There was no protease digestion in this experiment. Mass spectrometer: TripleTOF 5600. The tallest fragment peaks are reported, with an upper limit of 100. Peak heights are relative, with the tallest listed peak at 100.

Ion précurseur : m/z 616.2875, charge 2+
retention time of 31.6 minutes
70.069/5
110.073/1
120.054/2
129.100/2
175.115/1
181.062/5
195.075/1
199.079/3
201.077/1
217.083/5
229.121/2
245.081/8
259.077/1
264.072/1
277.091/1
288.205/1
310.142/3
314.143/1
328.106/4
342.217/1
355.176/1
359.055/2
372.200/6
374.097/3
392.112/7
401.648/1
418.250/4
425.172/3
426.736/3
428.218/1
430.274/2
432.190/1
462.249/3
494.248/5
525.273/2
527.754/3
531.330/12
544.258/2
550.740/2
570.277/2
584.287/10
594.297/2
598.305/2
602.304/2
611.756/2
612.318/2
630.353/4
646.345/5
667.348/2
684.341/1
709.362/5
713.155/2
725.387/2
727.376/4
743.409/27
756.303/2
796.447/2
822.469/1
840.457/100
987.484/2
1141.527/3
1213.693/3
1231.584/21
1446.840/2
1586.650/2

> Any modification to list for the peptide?
Yes, the peptide carries oxidation on M3.

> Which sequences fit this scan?
DEM[Oxidation]PPDTAARL [0.99]

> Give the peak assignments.
y8+ 840.457 | y7+ 743.409 | y5+ 531.330 | p-CH4SO++ 584.287 | b2+ 245.081 | b3+ 392.112 | y7++ 372.200 | y9++ 494.248 | a2+ 217.083 | y6+ 646.345 | y9-CH4SO++ 462.249 | b3-H2O+ 374.097 | internal PPD 310.142 | y4+ 430.274 | y9+ 987.484 | y7-H2O+ 725.387 | b10++ 550.740 | y3-NH3+ 342.217 | y2+ 288.205

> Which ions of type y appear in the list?
y2, y4, y5, y6, y7, y8 and y9.

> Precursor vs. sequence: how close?
The calculated m/z is 616.2848, so the error is +4.4 ppm.

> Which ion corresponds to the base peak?
The signal at m/z 840.457 corresponds to y8+, namely the last 8 residues (PPDTAARL), charge 1+.

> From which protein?
Set1/Ash2 histone methyltransferase complex subunit ASH2 (ASH2L, Q9UBL3), residues 428 to 438.